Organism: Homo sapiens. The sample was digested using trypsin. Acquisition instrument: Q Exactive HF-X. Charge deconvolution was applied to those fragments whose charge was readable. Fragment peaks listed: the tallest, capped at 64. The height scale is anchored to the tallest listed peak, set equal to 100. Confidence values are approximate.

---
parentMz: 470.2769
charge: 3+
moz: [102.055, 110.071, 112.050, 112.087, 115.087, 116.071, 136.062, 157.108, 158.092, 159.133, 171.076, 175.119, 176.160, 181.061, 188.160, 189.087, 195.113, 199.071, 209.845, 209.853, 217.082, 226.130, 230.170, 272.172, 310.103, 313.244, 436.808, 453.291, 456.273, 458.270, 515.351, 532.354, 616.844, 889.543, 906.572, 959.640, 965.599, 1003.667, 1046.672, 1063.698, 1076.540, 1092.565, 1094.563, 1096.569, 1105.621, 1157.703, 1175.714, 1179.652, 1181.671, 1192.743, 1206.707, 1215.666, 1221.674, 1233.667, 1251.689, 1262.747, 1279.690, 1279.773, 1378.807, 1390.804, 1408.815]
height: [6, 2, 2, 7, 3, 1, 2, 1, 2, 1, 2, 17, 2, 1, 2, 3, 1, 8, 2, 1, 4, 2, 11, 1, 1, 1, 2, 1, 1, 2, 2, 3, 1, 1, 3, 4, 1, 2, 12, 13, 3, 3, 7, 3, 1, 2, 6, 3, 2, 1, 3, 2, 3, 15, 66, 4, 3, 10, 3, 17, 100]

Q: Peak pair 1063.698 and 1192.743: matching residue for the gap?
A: Peak-to-peak difference 129.045; matches glutamate (E), residue mass 129.043.

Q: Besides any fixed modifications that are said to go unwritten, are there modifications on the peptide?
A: Yes, it carries acetylation on the N-terminus, a TMT 6/10/11-plex tag on K6 and a TMT 6/10/11-plex tag on K7.

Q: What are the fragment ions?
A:
- 1408.815: prec
- 175.119: y1
- 1063.698: y5
- 1046.672: y5-NH3
- 230.170: whole tag
- 1279.773: y7
- 199.071: b2-H2O
- 112.087: immonium R-NH3
- 102.055: a1
- 1175.714: y6-NH3
- 1262.747: y7-NH3
- 959.640: y4-NH3
- 217.082: b2
- 189.087: a2
- 532.354: y5²⁺
- 158.092: y1-NH3
- 436.808: y3-NH3²⁺
- 515.351: y2-NH3
- 157.108: y1-H2O
- 1192.743: y6

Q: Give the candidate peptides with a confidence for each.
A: [Acetyl]-SSESSK[TMT6plex]K[TMT6plex]R
Match confidence: 98%
Other possibilities: none

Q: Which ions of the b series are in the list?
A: b2.